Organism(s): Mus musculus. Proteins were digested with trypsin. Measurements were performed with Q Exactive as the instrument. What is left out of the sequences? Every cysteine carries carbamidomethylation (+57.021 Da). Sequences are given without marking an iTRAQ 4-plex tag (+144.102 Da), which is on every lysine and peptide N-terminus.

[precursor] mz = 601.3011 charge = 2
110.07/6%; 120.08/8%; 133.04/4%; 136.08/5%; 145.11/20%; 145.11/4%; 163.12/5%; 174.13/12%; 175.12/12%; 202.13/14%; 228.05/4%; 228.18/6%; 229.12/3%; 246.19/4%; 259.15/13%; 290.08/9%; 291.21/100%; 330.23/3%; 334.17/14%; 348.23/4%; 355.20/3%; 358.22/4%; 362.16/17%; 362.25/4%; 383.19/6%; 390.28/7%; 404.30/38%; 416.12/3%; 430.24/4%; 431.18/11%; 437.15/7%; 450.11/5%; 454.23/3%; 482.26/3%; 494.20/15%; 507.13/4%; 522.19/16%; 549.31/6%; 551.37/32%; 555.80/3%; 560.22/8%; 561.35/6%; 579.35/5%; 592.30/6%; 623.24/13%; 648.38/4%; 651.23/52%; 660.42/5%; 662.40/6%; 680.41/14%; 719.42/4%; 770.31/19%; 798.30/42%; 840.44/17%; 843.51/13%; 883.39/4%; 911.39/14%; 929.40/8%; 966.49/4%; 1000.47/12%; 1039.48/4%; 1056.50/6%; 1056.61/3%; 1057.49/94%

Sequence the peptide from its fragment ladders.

The 2+ precursor ion, m/z 601.3011, has neutral mass 1200.588 Da.

y series, C-terminal residue first, counted from water plus a proton (19.018):
y1 291.21: +272.19 = K(+144.10)
y2 404.30: +113.09 = L/I
y3 551.37: +147.07 = F
y4 680.41: +129.04 = E
y5 840.44: +160.03 = C(+57.02)
y6 1000.47: +160.03 = C(+57.02)
From the last y ion up to MH+: 201.12 = G with the terminal +144.10

b ions, from the N-terminus, starting at a proton (1.007):
b1 202.13: +201.12 = G with the terminal +144.10
b2 362.16: +160.03 = C(+57.02)
b3 522.19: +160.03 = C(+57.02)
b4 651.23: +129.04 = E
b5 798.30: +147.07 = F
b6 911.39: +113.09 = L/I
End of the b ladder to MH+ - H2O: 272.19 = K(+144.10)

GCCEFLK, calculated mass 1200.587 Da, is the peptide that was matched. The steps do not tell L from I, so the letters chosen there are not shown by the ladders.

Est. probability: 99%
Peak assignments: 120.08 (immonium F), 133.04 (immonium C(cam)), 145.11 (cleaved tag), 174.13 (a1), 202.13 (b1), 290.08 (internal-CE), 291.21 (y1), 334.17 (a2), 362.16 (b2), 404.30 (y2), 437.15 (internal-CEF), 450.11 (internal-CCE), 494.20 (a3), 522.19 (b3), 551.37 (y3), 592.30 (parent-H2O^2+), 623.24 (a4), 651.23 (b4), 662.40 (y4-H2O), 680.41 (y4), 770.31 (a5), 798.30 (b5), 840.44 (y5), 883.39 (a6), 911.39 (b6), 1000.47 (y6)